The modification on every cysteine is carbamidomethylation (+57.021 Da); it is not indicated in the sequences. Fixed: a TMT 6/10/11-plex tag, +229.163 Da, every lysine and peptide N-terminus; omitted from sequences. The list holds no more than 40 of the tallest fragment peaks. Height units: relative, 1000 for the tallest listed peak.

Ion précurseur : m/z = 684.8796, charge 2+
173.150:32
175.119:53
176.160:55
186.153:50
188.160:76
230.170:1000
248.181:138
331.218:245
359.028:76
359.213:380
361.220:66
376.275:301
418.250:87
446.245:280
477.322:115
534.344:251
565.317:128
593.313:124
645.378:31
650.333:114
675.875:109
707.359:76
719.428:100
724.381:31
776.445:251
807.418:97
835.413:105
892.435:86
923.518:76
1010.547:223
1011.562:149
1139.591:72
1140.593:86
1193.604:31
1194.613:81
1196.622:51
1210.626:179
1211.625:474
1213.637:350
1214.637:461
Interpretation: ESFGGQGTK [0.99]
Modifications: only the fixed ones | Chemical formula: C54[13C]8H99N13[15N]2O19 | Error: -0.3 ppm | Intensity explained: 62% | Backbone bonds with an ion: 8 of 8 | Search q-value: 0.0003 | Protein match: WD repeat-containing protein 91 (WDR91, A4D1P6) | Position in protein: 292-300 | Taxon: Homo sapiens
Fragment assignments:
mz,ion
230.170,intact tag
331.218,a1
359.213,b1
376.275,y1
418.250,a2
446.245,b2
477.322,y2
534.344,y3
565.317,a3
593.313,b3
645.378,y4-NH3
650.333,b4
675.875,precursor-H2O 2+
707.359,b5
719.428,y5
776.445,y6
807.418,a6
835.413,b6
892.435,b7
923.518,y7
1010.547,y8

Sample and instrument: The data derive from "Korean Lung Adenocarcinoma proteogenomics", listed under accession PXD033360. Material from Homo sapiens was analysed. Recorded for this sample: material: lung tissue; clinical group: never-smoker lung adenocarcinoma without EGFR or ALK alteration; extract: tryptic peptides, high-pH reversed-phase fraction, global proteome; fraction: 14. Proteolysis: trypsin. Fragment spectra were generated by HCD and measured on Q Exactive.